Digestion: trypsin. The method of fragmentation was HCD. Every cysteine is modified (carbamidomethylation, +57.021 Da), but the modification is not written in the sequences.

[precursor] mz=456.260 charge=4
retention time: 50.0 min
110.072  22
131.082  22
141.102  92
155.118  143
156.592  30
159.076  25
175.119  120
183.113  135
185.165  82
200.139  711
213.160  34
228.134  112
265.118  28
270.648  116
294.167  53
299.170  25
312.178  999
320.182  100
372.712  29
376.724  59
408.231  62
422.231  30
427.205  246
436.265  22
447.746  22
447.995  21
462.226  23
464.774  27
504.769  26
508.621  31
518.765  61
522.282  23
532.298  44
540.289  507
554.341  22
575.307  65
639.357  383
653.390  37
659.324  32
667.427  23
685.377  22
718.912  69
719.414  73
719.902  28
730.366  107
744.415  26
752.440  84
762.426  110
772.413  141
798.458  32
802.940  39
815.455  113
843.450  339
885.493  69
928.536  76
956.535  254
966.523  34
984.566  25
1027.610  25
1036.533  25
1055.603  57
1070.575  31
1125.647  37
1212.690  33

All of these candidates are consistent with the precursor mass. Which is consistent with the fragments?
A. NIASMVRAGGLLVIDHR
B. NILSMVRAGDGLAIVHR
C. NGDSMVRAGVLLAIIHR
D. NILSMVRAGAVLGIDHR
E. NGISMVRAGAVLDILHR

Option A, NIASMVRAGGLLVIDHR.

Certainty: 99%
Peak annotations: H immonium 110.072, int(AS-CO) 131.082, y2 2+ 156.592, int(AS) 159.076, y1 175.119, int(LV-CO) 185.165, a2 200.139, int(LV) 213.160, b2 228.134, y4 2+ 270.648, y2-H2O 294.167, b3 299.170, y2 312.178, y5 2+ 320.182, y6 2+ 376.724, b8 2+ 422.231, y3 427.205, y14 3+ 508.621, y4-H2O 522.282, y15 3+ 532.298, y4 540.289, y5 639.357, y12 2+ 653.390, y13 2+ 718.912, y13 2+ isotope 719.414, a7 744.415, y6 752.440, y14 2+ 762.426, b7 772.413, b16-H2O 2+ 815.455, b8 843.450, b11 1070.575